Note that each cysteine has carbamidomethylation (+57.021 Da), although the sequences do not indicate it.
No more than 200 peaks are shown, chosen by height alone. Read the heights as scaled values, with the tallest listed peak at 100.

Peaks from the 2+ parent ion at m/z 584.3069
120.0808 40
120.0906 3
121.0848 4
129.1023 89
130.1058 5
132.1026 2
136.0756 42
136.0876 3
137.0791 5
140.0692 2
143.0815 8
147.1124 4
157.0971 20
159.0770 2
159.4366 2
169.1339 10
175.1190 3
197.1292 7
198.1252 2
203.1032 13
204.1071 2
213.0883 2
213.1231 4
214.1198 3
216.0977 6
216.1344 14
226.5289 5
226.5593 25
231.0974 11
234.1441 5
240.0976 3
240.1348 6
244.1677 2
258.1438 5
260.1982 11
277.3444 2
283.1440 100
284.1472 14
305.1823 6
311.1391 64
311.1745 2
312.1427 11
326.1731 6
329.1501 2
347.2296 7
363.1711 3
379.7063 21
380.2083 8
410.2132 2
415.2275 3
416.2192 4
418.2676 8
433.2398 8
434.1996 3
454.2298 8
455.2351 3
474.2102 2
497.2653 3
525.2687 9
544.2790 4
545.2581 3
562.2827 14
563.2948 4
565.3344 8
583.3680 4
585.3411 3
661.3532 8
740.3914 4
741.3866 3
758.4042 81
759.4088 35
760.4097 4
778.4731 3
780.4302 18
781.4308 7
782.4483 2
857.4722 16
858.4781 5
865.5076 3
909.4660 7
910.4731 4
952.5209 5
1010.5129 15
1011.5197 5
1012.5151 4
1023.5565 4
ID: FYVPVEQASK
Reliability: confident
Precursor mass error: +1.8 ppm; Intensity explained: 70%; Backbone bonds with an ion: 8 of 9; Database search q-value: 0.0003; Source protein: Kynureninase (BNA5, S8EM43); Residues: 325-334; Order taken from the database: F1-Y2
Peaks accounted for:
| m/z | ion |
|---|---|
| 120.0808 | imm F |
| 121.0848 | imm F isotope |
| 129.1023 | y1-H2O |
| 130.1058 | y1-H2O isotope |
| 136.0756 | imm Y |
| 137.0791 | imm Y isotope |
| 147.1124 | y1 |
| 159.0770 | int AS |
| 169.1339 | int VP-CO |
| 197.1292 | int VP |
| 216.1344 | y2-H2O |
| 234.1441 | y2 |
| 283.1440 | a2 |
| 284.1472 | a2 isotope |
| 305.1823 | y3 |
| 311.1391 | b2 |
| 312.1427 | b2 isotope |
| 326.1731 | int PVE |
| 379.7063 | y7++ |
| 380.2083 | y7++ isotope |
| 415.2275 | y4-H2O |
| 416.2192 | y4-NH3 |
| 433.2398 | y4 |
| 454.2298 | int PVEQ |
| 455.2351 | int PVEQ isotope |
| 525.2687 | int PVEQA |
| 545.2581 | y5-NH3 |
| 562.2827 | y5 |
| 661.3532 | y6 |
| 740.3914 | y7-H2O |
| 758.4042 | y7 |
| 759.4088 | y7 isotope |
| 760.4097 | y7 2nd isotope |
| 857.4722 | y8 |
| 858.4781 | y8 isotope |
Probably mixed in: GVTESQFASKL, 2+, precursor 583.81. Ions: y1 132.1026, b2 157.0971, b3 258.1438, y2 260.1982, y3 347.2296, y4 418.2676, y5 565.3344, y7 780.4302, y8 909.4660, y9 1010.5129

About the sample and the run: Sample species: Fomitopsis pinicola. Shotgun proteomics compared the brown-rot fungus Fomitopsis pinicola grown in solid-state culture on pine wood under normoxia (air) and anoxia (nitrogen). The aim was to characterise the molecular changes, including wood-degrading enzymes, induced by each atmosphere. Proteins run briefly into SDS-PAGE, excised as a single band, trypsin digested; peptides analysed by LC-MS/MS on an Orbitrap (Q-Exactive HF / Exploris 480). The digest was prepared with trypsin. Mass spectrometer used: Orbitrap Exploris 480.